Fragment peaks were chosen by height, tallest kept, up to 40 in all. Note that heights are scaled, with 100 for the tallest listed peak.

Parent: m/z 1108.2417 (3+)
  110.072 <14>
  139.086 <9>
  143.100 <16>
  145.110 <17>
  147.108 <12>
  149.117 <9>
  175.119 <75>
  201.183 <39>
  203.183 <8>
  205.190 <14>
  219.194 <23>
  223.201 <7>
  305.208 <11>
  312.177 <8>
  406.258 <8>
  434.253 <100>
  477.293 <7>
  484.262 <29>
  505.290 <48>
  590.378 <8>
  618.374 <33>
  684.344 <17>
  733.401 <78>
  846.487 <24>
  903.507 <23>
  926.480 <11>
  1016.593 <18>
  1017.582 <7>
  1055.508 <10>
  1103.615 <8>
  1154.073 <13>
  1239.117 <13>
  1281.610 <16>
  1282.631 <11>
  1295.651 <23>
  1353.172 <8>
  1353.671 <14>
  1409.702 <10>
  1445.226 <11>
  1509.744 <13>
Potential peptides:
- [iTRAQ8plex]-EALDLGISGPEGIEISRPEELEAEATHR | firm
Modified residues: an iTRAQ 8-plex tag on the N-terminus
Calculated mass: 3321.6995 Da
Backbone bonds with an ion: 15 of 27
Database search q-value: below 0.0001
Order taken from the database: G9-R17, P18-E19, L21-E22, A23-E24, A25-T26
Peak annotations:
- 434.253: b1
- 733.401: b4
- 175.119: y1
- 505.290: b2
- 618.374: b3
- 484.262: y4
- 846.487: b5
- 1295.651: y24^2+
- 903.507: b6
- 1016.593: b7
- 684.344: y6
- 1281.610: y11
- 1353.671: y25^2+ 13C
- 110.072: imm. H
- 1239.117: y23^2+
- 1154.073: y21^2+
- 926.480: y8
- 1445.226: y27^2+
- 1055.508: y9
- 1409.702: y26^2+
- 590.378: a3
- 1103.615: b8
- 406.258: a1
- 1353.172: y25^2+
- 312.177: y2
- 477.293: a2

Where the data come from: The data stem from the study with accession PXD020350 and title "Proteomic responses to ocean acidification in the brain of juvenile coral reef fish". Source organism: Acanthochromis polyacanthus. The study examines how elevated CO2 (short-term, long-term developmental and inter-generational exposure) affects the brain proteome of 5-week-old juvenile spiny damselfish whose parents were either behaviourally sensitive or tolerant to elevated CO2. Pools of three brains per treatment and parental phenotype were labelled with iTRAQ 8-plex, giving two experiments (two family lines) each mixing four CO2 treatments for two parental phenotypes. Proteolytic enzyme: trypsin. The experiment used Q Exactive HF as its mass spectrometer.